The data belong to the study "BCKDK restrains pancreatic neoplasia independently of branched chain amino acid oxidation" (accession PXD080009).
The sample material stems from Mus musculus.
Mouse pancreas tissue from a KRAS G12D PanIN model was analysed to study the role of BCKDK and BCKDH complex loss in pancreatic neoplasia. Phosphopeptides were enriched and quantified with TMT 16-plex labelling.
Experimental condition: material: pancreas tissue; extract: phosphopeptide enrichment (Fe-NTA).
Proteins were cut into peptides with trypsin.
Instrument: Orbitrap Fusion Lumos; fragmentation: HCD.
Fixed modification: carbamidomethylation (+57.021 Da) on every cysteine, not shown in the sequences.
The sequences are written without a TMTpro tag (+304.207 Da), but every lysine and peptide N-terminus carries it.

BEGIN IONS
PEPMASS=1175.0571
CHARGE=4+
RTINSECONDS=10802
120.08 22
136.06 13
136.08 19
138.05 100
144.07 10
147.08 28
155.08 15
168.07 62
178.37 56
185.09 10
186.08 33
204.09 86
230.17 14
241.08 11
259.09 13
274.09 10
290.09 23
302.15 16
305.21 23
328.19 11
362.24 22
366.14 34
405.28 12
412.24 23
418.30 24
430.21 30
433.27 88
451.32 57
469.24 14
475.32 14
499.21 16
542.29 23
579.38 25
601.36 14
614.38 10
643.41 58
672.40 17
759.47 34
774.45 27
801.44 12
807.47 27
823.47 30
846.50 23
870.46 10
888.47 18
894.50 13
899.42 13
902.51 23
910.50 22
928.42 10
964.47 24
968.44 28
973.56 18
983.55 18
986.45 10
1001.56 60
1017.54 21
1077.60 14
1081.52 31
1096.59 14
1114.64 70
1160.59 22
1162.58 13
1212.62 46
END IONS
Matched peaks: 451.32 [y1]; 579.38 [y2]; 823.47 [y4]; 412.24 [y4++]; 910.50 [y5]; 1160.59 [y7]; 362.24 [b1]; 433.27 [b2]; 643.41 [b4]; 774.45 [b5]; 902.51 [b6]; 1017.54 [b7]; 759.47 [y4-CH4SO]; 846.50 [y5-CH4SO]; 1096.59 [y7-CH4SO]; 1162.58 [y18-H2O++]; 405.28 [a2]; 328.19 [internal LDV]; 136.08 [imm Y]; 305.21 [cleaved tag]
Best candidate: GAPLMQDEGQES[Phospho]LEEELDVLVLDDEGNQVSYSPM[Oxidation]QK
How sure: 0.85
Modified residues: phosphorylation on S12 and oxidation on M34; Elemental formula: C184[13C]14H317N44[15N]4O76PS2; Share of listed intensity explained: 33%; Protein match: Catenin delta 1 (Ctnnd1, E9Q8Z8); Location: 931-966; Species: Mus musculus; Observed mass: 4696.199 Da